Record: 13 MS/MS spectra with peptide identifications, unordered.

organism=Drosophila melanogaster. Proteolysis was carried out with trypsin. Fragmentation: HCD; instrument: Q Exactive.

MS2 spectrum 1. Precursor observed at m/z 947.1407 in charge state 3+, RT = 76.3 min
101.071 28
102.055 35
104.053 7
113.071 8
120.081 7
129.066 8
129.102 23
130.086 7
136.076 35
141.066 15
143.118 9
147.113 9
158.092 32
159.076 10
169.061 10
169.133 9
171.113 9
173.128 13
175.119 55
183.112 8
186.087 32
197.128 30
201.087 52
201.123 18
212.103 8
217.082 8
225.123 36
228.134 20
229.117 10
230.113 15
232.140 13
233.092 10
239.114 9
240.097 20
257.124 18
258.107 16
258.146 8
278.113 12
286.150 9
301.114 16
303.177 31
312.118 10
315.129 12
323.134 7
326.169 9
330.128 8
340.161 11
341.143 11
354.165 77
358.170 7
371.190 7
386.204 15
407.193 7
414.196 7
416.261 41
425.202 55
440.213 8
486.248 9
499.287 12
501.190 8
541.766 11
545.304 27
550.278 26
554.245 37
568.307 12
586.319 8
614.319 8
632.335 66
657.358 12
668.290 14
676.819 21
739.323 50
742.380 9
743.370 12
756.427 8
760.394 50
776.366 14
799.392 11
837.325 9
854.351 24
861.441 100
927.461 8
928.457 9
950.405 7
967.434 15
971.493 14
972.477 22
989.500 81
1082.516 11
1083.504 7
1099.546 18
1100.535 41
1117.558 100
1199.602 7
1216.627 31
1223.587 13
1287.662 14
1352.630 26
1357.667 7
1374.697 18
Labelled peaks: immonium Q at 101.071, immonium E at 102.055, SA-H2O internal at 141.066, AV-CO internal at 143.118, y1-NH3 at 158.092, SA internal at 159.076, AV internal at 171.113, LS-CO internal at 173.128, y1 at 175.119, LS-H2O internal at 183.112, NA internal at 186.087, a2 at 197.128, EA internal at 201.087, LS internal at 201.123, QT-H2O internal at 212.103, SE internal at 217.082, b2 at 225.123, VQ internal at 228.134, DL internal at 229.117, QT internal at 230.113, QE-H2O internal at 240.097, QQ internal at 257.124, QE internal at 258.107, SAV internal at 258.146, y2-NH3 at 286.150, NAD internal at 301.114, y2 at 303.177, EAE-H2O internal at 312.118, AEN internal at 315.129, a3 at 326.169, EAE internal at 330.128, QQT-H2O internal at 340.161, b3 at 354.165, QQT internal at 358.170, QEL internal at 371.190, KQE internal at 386.204, b4-H2O at 407.193, NADL internal at 414.196, y3 at 416.261, b4 at 425.202, y8-H2O²⁺ at 486.248, LKQE internal at 499.287, y4 at 545.304, y9-H2O²⁺ at 550.278, b5 at 554.245, y5-H2O at 614.319, y5 at 632.335, b6 at 668.290, b12²⁺ at 676.819, b7 at 739.323, y6-H2O at 742.380, y6-NH3 at 743.370, y6 at 760.394, b8-NH3 at 837.325, b8 at 854.351, y7 at 861.441, b9-NH3 at 950.405, b9 at 967.434, y8-H2O at 971.493, y8-NH3 at 972.477, y8 at 989.500, y9-H2O at 1099.546, y9-NH3 at 1100.535, y9 at 1117.558, y10-NH3 at 1199.602, y10 at 1216.627, b11 at 1223.587, y11 at 1287.662, b12 at 1352.630, y12-NH3 at 1357.667, y12 at 1374.697
Peptide candidates:
* [-17.0265]-QLEAENADLKQELSAVQQTQSELQR	99%
Intensity explained: 85%; Species: Drosophila melanogaster; Order taken from the database: Q1-L2, K10-Q11

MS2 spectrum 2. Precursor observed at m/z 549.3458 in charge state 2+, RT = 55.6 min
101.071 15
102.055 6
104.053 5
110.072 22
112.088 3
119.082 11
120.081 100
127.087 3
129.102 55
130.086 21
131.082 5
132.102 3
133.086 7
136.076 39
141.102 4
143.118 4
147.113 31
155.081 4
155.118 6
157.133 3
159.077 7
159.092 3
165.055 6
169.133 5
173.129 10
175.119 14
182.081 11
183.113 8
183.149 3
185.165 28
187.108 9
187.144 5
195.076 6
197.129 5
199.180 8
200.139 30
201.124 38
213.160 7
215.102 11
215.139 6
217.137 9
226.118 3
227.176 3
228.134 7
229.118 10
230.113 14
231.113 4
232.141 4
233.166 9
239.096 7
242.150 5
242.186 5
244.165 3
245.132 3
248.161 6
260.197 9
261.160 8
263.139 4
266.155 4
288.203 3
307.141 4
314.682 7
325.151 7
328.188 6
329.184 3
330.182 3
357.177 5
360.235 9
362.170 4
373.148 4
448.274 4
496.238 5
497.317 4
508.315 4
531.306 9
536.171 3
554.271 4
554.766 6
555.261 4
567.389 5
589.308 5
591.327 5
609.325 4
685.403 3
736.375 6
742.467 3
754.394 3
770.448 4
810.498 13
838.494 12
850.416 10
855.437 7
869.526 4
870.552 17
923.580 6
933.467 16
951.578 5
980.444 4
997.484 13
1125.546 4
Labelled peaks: immonium R-NH3 at 112.088, immonium F at 120.081, y1-H2O at 129.102, y1-NH3 at 130.086, y1 at 147.113, a2 at 200.139, b2 at 228.134, y2-H2O at 242.186, y2 at 260.197, b4²⁺ at 266.155, b5²⁺ at 314.682, b4 at 531.306, y5 at 567.389, a7 at 810.498, b7 at 838.494, y7 at 870.552, a8 at 923.580, b8 at 951.578
Peptide candidates:
* NIFRPPILK	90%
Intensity explained: 36%; Species: Drosophila melanogaster; Order taken from the database: N1-I2, F3-R4, P6-I7

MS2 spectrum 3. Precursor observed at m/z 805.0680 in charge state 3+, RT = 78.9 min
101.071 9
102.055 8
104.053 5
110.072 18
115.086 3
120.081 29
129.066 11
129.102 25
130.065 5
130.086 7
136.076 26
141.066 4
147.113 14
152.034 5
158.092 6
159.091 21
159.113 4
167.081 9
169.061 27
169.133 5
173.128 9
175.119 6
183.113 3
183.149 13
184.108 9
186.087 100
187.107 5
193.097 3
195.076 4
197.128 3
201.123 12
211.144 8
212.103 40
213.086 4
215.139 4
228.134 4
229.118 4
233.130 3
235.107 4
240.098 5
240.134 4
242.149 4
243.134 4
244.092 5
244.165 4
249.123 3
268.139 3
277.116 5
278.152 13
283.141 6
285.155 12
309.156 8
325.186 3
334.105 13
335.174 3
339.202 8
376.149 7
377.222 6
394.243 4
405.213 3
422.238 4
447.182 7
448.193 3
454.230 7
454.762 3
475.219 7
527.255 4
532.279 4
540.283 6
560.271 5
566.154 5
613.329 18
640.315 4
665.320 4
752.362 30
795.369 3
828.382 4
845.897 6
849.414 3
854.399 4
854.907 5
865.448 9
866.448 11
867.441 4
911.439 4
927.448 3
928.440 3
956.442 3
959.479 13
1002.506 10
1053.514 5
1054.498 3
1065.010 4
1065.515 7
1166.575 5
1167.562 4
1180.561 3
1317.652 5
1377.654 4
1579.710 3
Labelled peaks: immonium Q at 101.071, immonium E at 102.055, immonium M at 104.053, immonium H at 110.072, immonium F at 120.081, y1-H2O at 129.102, y1-NH3 at 130.086, immonium Y at 136.076, y1 at 147.113, a2 at 158.092, b2-NH3 at 169.061, VP-CO internal at 169.133, PI-CO internal at 183.149, PN-CO internal at 184.108, b2 at 186.087, VP internal at 197.128, EV-CO internal at 201.123, PI internal at 211.144, PN internal at 212.103, PD internal at 213.086, QV internal at 228.134, EV internal at 229.118, FS internal at 235.107, IQ internal at 242.149, QD internal at 244.092, y2 at 278.152, b3 at 285.155, PNP internal at 309.156, QVP internal at 325.186, PIQ internal at 339.202, PDY internal at 376.149, y3 at 377.222, PNPI internal at 422.238, PIQD internal at 454.230, PDYV internal at 475.219, y4 at 540.283, PNPIQD internal at 665.320, y6 at 752.362, y14-NH3²⁺ at 845.897, y14²⁺ at 854.399, y14²⁺ M+1 at 854.907, y7 at 865.448, y16²⁺ at 959.479, y8 at 1002.506, y18²⁺ at 1065.010, y18²⁺ M+1 at 1065.515, y11 at 1317.652
Peptide candidates:
* GQVPNPIQDFSEVHLPDYVMK	99%
Intensity explained: 67%; Species: Drosophila melanogaster; Order taken from the database: G1-Q2, P4-N5, P6-I7, Q8-F10, S11-V13, P16-D17

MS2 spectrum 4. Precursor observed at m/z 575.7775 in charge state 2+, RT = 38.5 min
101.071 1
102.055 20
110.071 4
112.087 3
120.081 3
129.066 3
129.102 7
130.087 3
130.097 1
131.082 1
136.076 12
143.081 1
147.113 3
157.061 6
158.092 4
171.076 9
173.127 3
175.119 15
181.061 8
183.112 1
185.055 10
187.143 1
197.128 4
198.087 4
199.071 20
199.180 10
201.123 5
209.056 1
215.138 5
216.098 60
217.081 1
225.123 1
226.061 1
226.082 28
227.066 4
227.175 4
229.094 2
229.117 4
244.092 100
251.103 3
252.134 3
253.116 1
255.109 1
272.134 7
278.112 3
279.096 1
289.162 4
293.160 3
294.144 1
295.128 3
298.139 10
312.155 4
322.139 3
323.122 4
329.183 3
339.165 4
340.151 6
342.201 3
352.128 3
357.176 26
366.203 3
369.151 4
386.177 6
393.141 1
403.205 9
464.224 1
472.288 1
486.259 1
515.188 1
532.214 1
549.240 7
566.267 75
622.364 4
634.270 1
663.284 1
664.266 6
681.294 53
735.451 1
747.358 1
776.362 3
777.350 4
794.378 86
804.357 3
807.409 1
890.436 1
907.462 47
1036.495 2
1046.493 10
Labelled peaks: immonium E at 102.055, immonium R-NH3 at 112.087, immonium Y at 136.076, y1-NH3 at 158.092, y1 at 175.119, IL-CO internal at 199.180, LD-CO internal at 201.123, a2 at 216.098, b2-H2O at 226.082, b2-NH3 at 227.066, IL internal at 227.175, NN internal at 229.094, LD internal at 229.117, b2 at 244.092, DY-CO internal at 251.103, y2-NH3 at 272.134, YN internal at 278.112, DY internal at 279.096, y2 at 289.162, a3 at 329.183, b3-H2O at 339.165, b3-NH3 at 340.151, ILD internal at 342.201, b3 at 357.176, y3-NH3 at 386.177, DYN internal at 393.141, y3 at 403.205, y4-NH3 at 549.240, y4 at 566.267, y5-H2O at 663.284, y5-NH3 at 664.266, y5 at 681.294, y6-H2O at 776.362, y6-NH3 at 777.350, y6 at 794.378, y7-NH3 at 890.436, y7 at 907.462, y8 at 1036.495
Peptide candidates:
* NEILDYNNR	99%
Intensity explained: 78%; Order taken from the database: none

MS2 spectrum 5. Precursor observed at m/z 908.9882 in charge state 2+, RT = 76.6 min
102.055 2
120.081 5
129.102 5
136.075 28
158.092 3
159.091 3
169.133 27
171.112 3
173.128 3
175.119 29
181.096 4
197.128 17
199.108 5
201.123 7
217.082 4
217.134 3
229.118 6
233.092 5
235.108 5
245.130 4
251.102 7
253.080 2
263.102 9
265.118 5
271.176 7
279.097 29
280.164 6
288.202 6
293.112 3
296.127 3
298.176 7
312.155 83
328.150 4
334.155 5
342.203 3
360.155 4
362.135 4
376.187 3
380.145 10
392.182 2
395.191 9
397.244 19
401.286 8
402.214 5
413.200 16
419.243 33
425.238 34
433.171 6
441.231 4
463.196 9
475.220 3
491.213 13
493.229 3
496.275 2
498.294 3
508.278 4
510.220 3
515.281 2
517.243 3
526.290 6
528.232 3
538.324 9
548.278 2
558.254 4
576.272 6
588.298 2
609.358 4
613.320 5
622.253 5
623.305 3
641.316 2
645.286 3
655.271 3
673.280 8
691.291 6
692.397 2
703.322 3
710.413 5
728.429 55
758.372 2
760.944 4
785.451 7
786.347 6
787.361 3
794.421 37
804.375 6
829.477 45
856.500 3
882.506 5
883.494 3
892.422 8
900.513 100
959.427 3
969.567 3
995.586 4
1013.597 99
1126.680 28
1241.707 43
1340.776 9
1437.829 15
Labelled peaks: immonium E at 102.055, immonium Y at 136.075, y1-NH3 at 158.092, PV-CO internal at 169.133, TP-CO internal at 171.112, y1 at 175.119, TP-H2O internal at 181.096, PV internal at 197.128, TP internal at 199.108, DI-CO internal at 201.123, DT internal at 217.082, DI internal at 229.118, a2 at 251.102, y2-NH3 at 271.176, b2 at 279.097, TPV-H2O internal at 280.164, y2 at 288.202, TPV internal at 298.176, PVD internal at 312.155, PTE internal at 328.150, DII internal at 342.203, b3-H2O at 362.135, b3 at 380.145, y3 at 401.286, DTPV internal at 413.200, PVDI internal at 425.238, PTEI internal at 441.231, y9-H2O²⁺ at 498.294, PVDII internal at 538.324, b5-H2O at 558.254, PVDIIA internal at 609.358, b6-H2O at 673.280, b6 at 691.291, y6-H2O at 710.413, y6 at 728.429, b7 at 804.375, y7 at 829.477, y8-H2O at 882.506, y8-NH3 at 883.494, y8 at 900.513, y9-H2O at 995.586, y9 at 1013.597, y10 at 1126.680, y11 at 1241.707, y12 at 1340.776, y13 at 1437.829
Peptide candidates:
* YDTPVDIIATPTEIIR	99%
Intensity explained: 73%; Species: Drosophila melanogaster; Order taken from the database: Y1-D2, P11-E13

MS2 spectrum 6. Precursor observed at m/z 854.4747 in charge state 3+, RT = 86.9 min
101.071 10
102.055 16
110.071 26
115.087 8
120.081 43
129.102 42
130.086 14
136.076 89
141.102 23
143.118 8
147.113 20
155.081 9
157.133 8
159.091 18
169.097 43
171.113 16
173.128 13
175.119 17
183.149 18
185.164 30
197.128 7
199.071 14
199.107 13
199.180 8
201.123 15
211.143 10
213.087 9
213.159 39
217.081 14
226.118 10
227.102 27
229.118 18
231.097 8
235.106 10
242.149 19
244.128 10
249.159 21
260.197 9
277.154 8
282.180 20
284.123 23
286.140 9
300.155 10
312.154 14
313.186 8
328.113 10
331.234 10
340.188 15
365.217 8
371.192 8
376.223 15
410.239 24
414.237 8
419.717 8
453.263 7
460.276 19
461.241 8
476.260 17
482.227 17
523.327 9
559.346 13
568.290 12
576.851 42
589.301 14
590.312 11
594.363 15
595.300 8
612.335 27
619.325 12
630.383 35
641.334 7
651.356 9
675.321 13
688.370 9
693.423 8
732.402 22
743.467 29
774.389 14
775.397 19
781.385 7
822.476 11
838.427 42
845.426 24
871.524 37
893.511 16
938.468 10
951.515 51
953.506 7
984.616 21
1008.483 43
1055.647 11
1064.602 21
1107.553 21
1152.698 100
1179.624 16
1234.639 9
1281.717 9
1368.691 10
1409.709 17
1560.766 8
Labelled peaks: immonium Q at 101.071, immonium E at 102.055, y1-H2O at 129.102, y1-NH3 at 130.086, a2 at 143.118, y1 at 147.113, b2 at 171.113, b4-NH3²⁺ at 199.107, y2 at 260.197, PAI internal at 282.180, b3 at 286.140, AVE internal at 300.155, AIQ internal at 313.186, y3 at 331.234, PEL internal at 340.188, AVEA internal at 371.192, PAIQ internal at 410.239, b4 at 414.237, b8²⁺ at 419.717, y4 at 460.276, b9²⁺ at 476.260, PAIQI internal at 523.327, y5 at 559.346, y11²⁺ at 576.851, b11²⁺ at 590.312, PAIQIA internal at 594.363, b6 at 612.335, y6 at 630.383, y7 at 743.467, b8 at 838.427, y8 at 871.524, b9 at 951.515, y9 at 984.616, y10 at 1055.647, b10 at 1064.602, y11 at 1152.698, b11 at 1179.624, b13 at 1409.709, b15-NH3 at 1560.766
Peptide candidates:
* LGDKPTPELLDTEPAIQIAVEALK	99%
Intensity explained: 45%; Species: Drosophila melanogaster; Order taken from the database: L1-G2, P5-T6, P7-E8, T12-E13

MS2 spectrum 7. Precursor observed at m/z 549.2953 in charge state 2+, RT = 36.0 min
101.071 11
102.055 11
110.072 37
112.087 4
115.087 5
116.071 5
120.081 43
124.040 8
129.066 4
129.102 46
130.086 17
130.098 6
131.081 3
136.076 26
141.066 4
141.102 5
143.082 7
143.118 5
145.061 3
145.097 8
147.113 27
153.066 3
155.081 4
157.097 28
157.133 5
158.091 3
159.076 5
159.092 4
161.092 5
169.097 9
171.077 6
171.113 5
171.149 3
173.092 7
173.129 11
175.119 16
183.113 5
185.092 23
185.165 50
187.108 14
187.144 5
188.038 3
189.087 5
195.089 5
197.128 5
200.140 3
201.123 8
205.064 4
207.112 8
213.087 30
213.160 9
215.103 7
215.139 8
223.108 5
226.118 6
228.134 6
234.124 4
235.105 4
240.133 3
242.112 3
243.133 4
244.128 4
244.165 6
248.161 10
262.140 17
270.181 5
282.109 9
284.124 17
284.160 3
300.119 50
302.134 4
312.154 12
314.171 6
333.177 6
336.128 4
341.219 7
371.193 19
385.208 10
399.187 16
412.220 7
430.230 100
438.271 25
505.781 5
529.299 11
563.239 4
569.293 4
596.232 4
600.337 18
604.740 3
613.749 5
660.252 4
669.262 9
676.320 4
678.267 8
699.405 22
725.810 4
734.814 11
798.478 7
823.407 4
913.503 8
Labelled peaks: y1-H2O at 129.102, y1-NH3 at 130.086, y1 at 147.113, a2 at 157.097, b2 at 185.092, y2-H2O at 244.128, y2 at 262.140, VVA internal at 270.181, b3-H2O at 282.109, PAD internal at 284.124, b3 at 300.119, PDV internal at 312.154, DVV internal at 314.171, y3 at 333.177, a4 at 371.193, DVVA internal at 385.208, b4 at 399.187, y4-H2O at 412.220, y4 at 430.230, y10²⁺ at 505.781, y5 at 529.299, b6 at 569.293, y6 at 600.337, y7 at 699.405, y8 at 798.478, y9 at 913.503
Peptide candidates:
* SPDVVAVPADK	99%
Intensity explained: 45%; Species: Drosophila melanogaster; Order taken from the database: none

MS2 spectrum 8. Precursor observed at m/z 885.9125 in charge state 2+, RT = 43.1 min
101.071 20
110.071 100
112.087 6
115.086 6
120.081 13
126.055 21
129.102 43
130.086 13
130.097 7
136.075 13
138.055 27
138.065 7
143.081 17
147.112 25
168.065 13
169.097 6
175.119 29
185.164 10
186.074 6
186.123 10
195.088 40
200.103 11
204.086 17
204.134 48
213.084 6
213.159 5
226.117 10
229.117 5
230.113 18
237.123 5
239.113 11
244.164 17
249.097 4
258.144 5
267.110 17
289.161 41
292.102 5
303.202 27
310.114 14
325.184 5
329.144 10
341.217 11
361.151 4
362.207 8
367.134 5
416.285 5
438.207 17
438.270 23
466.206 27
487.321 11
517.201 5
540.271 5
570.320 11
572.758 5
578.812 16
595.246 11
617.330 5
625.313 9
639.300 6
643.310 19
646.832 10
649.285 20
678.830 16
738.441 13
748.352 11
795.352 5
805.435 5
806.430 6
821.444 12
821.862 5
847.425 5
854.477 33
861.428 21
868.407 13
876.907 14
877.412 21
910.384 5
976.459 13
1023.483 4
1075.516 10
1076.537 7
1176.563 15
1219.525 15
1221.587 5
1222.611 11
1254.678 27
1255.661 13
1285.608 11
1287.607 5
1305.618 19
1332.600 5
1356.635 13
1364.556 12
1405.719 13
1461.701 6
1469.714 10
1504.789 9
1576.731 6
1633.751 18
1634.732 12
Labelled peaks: immonium H at 110.071, immonium R-NH3 at 112.087, y1 at 175.119, b2 at 195.088, y2 at 289.161, b3-H2O at 292.102, b3 at 310.114, GDGV internal at 329.144, b4 at 367.134, a5 at 438.207, b5 at 466.206, b6 at 595.246, y6 at 649.285, y7 at 748.352, b8 at 795.352, y8 at 861.428, precursor-H2O²⁺ at 876.907, precursor-NH3²⁺ at 877.412, b9 at 910.384, y9 at 976.459, b10 at 1023.483, y10 at 1075.516, y11 at 1176.563, y12-H2O at 1287.607, y12 at 1305.618, y14 at 1461.701, y15 at 1576.731, y16 at 1633.751
Peptide candidates:
* HGDGVETVDLVGSTDNR	99%
Intensity explained: 36%; Species: Drosophila melanogaster; Order taken from the database: G12-D15

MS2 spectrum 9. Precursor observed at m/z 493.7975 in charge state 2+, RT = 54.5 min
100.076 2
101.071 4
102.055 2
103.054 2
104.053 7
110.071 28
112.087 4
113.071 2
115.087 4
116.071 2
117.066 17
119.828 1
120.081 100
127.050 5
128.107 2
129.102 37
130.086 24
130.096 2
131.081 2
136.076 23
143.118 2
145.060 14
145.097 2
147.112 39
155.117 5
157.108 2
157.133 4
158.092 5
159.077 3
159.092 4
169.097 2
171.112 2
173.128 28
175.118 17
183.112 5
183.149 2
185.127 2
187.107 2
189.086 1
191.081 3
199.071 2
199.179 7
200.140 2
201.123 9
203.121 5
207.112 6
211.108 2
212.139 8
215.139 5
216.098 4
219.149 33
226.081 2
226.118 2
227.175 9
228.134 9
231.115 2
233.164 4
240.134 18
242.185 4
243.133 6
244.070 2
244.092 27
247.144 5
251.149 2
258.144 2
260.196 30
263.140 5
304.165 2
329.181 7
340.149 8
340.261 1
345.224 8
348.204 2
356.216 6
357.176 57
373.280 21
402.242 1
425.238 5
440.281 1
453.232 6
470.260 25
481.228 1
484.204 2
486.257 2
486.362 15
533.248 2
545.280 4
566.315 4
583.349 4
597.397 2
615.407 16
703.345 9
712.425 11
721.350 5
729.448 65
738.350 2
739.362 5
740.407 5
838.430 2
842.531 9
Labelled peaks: immonium E at 102.055, a2 at 117.066, b2-H2O at 127.050, y1-H2O at 129.102, y1-NH3 at 130.086, b2 at 145.060, y1 at 147.112, b3-H2O at 240.134, y2-H2O at 242.185, b3 at 258.144, y2 at 260.196, LLL internal at 340.261, ELL internal at 356.216, INE internal at 357.176, y3 at 373.280, INEL internal at 470.260, b5-NH3 at 484.204, y4 at 486.362, y5-H2O at 597.397, y5 at 615.407, y6-NH3 at 712.425, y6 at 729.448, y7 at 842.531
Peptide candidates:
* GSINELLLK	99%
Intensity explained: 45%; Species: Drosophila melanogaster; Order taken from the database: G1-S2

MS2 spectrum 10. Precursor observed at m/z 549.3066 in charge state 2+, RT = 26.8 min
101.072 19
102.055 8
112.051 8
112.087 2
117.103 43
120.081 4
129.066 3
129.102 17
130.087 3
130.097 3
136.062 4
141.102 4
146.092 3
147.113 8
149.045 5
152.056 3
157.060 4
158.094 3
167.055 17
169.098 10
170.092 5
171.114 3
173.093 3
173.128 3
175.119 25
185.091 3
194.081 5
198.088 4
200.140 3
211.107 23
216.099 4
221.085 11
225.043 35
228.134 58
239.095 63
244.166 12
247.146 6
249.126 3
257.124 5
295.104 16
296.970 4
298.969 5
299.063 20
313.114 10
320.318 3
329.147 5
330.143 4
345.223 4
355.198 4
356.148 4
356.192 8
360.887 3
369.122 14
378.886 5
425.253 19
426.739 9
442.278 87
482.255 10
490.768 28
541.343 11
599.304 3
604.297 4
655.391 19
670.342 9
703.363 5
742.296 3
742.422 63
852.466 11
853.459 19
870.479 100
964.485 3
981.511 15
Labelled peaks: immonium Q at 101.072, immonium R-NH3 at 112.087, PA-CO internal at 141.102, y1-NH3 at 158.094, PA internal at 169.098, AV internal at 171.114, y1 at 175.119, QS-H2O internal at 198.088, a2 at 200.140, b2-NH3 at 211.107, QS internal at 216.099, b2 at 228.134, QQ internal at 257.124, QSN internal at 330.143, y3 at 345.223, b3 at 356.192, y4-NH3 at 425.253, y8-H2O²⁺ at 426.739, y4 at 442.278, y9-H2O²⁺ at 490.768, y5 at 541.343, y6 at 655.391, y7 at 742.422, y8-H2O at 852.466, y8-NH3 at 853.459, y8 at 870.479, y9-NH3 at 981.511
Peptide candidates:
* VQQSNVPAVR	99%
Intensity explained: 57%; Order taken from the database: V1-Q2, A8-V9

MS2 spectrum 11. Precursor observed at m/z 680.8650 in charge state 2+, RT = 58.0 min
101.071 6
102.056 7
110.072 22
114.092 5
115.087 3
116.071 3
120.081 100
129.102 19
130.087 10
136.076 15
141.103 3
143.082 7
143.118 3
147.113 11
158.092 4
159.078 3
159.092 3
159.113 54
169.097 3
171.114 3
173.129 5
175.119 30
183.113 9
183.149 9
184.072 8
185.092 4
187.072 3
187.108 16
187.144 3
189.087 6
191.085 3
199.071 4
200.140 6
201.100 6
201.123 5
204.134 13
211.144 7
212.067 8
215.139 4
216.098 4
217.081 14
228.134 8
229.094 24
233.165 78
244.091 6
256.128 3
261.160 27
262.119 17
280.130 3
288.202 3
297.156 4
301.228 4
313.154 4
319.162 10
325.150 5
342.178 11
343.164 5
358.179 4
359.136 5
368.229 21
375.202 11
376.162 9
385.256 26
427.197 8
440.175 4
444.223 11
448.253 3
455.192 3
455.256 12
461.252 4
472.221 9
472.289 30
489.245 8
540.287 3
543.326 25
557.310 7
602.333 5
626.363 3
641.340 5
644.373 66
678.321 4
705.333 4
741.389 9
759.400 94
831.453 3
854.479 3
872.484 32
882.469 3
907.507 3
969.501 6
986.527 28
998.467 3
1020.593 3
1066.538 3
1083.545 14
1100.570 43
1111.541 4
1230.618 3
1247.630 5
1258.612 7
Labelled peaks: immonium F at 120.081, y1-NH3 at 158.092, y1 at 175.119, PL-CO internal at 183.149, SP internal at 185.092, DT-CO internal at 189.087, DT-H2O internal at 199.071, NL-CO internal at 200.140, NN-CO internal at 201.100, PL internal at 211.144, DT internal at 217.081, NL internal at 228.134, NN internal at 229.094, a2 at 233.165, ASP internal at 256.128, b2 at 261.160, FN internal at 262.119, y2 at 288.202, NNL internal at 342.178, NLD internal at 343.164, b3-NH3 at 358.179, y3-NH3 at 368.229, b3 at 375.202, FNN internal at 376.162, y3 at 385.256, a4 at 461.252, b4-NH3 at 472.221, y4 at 472.289, b4 at 489.245, y5 at 543.326, b5 at 602.333, y6-H2O at 626.363, y6 at 644.373, y7-H2O at 741.389, y7 at 759.400, y8-H2O at 854.479, y8 at 872.484, y9-NH3 at 969.501, y9 at 986.527, y10-NH3 at 1083.545, y10 at 1100.570, y11-NH3 at 1230.618, y11 at 1247.630
Peptide candidates:
* LFNNLDTASPLR	99%
Intensity explained: 68%; Species: Drosophila melanogaster; Order taken from the database: none

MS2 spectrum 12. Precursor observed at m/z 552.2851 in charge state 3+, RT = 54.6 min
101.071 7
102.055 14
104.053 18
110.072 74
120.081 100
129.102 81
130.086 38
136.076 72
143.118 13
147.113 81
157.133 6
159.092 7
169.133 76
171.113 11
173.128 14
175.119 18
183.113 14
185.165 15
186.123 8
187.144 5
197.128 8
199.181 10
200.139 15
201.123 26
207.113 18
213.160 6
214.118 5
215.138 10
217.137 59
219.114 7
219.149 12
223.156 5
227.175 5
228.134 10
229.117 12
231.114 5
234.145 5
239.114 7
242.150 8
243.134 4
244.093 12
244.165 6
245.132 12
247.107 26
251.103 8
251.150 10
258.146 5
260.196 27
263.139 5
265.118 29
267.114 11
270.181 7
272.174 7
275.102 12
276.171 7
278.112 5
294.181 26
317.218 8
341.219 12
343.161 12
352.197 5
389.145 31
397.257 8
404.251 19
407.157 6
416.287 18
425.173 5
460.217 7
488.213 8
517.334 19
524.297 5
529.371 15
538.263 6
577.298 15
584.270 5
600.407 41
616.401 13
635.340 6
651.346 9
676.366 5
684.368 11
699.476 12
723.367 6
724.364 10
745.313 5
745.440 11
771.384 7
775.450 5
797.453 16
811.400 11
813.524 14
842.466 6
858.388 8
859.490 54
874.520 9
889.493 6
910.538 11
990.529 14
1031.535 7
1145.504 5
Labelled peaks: immonium E at 102.055, immonium H at 110.072, y1-H2O at 129.102, y1-NH3 at 130.086, immonium Y at 136.076, y1 at 147.113, a2 at 201.123, b2 at 229.117, y2 at 260.196, THL internal at 352.197, y3 at 397.257, y9²⁺ at 524.297, y6 at 684.368, b6 at 745.313, y13²⁺ at 771.384, y7 at 797.453, b7 at 858.388, y8 at 910.538
Peptide candidates:
* IDYDTHLLSAEHLK	99%
Intensity explained: 31%; Order taken from the database: Y3-T5, S9-E11

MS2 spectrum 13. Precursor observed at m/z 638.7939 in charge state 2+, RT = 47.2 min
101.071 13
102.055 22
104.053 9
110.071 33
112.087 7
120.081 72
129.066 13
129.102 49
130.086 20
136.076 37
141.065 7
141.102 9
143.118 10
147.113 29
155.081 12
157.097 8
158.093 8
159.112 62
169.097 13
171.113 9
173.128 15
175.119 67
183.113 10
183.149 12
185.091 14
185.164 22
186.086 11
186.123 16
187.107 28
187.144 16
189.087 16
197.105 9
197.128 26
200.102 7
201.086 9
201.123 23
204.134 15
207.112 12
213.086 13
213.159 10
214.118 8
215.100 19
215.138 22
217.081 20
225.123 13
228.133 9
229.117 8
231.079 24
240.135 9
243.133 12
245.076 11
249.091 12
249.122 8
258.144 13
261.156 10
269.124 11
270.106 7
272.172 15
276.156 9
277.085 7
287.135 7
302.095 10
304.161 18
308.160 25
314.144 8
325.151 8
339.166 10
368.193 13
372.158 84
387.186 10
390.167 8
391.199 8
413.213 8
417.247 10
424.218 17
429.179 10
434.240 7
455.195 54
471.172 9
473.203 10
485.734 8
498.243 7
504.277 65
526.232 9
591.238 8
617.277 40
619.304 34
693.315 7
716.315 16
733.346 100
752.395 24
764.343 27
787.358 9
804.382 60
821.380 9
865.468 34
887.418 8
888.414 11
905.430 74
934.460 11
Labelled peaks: immonium Q at 101.071, immonium E at 102.055, immonium M at 104.053, immonium R-NH3 at 112.087, y1-NH3 at 158.093, y1 at 175.119, a2 at 197.128, b2-H2O at 207.112, b2 at 225.123, y2-NH3 at 287.135, y2 at 304.161, b3-CH4SO at 308.160, b3 at 372.158, y3 at 417.247, b4-H2O at 455.195, b4 at 473.203, y4 at 504.277, b5-H2O at 526.232, y5 at 619.304, y6-NH3 at 716.315, y6 at 733.346, y7-NH3 at 787.358, y7 at 804.382, y8-H2O at 887.418, y8 at 905.430
Peptide candidates:
* [-17.0265]-QLM[+15.9949]TANDSLER	99%
Intensity explained: 39%; Order taken from the database: Q1-L2